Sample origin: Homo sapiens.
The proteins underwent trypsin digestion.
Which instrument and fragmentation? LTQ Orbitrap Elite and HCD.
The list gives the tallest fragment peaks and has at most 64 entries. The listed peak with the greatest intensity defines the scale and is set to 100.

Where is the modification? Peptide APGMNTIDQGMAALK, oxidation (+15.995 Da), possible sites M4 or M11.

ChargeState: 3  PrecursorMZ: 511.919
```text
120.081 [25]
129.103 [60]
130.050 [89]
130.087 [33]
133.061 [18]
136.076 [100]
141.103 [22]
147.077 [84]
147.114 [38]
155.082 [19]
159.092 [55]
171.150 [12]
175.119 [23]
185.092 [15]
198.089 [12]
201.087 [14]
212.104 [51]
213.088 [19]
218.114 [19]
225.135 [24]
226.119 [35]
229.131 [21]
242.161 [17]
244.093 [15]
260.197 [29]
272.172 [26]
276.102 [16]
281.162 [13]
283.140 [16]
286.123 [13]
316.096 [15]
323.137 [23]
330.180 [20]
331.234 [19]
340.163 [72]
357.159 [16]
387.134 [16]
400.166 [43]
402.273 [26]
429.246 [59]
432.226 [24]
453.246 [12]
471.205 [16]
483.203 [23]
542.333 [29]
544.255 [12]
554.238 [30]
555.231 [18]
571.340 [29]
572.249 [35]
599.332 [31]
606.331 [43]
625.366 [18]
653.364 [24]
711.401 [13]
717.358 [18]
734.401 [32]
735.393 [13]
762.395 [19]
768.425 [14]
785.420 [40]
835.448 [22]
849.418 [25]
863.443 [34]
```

Site assignment: M11 (APGMNTIDQGM[Oxidation]AALK). b6 at 572.249, y6 at 606.331 and y8 at 849.418 can be matched with the modification on M11, but not with it on M4.

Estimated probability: 99%
Peak annotations: 147.114 -> y1; 260.197 -> y2; 331.234 -> y3; 402.273 -> y4; 606.331 -> y6; 849.418 -> y8; 226.119 -> b3; 357.159 -> b4; 471.205 -> b5; 572.249 -> b6; 129.103 -> y1-H2O; 130.087 -> y1-NH3; 542.333 -> y6-CH4SO; 717.358 -> y7-NH3; 785.420 -> y8-CH4SO; 554.238 -> b6-H2O; 555.231 -> b6-NH3; 141.103 -> a2; 544.255 -> a6; 276.102 -> GM[Oxidation]A internal; 286.123 -> PGM internal; 400.166 -> PGMN internal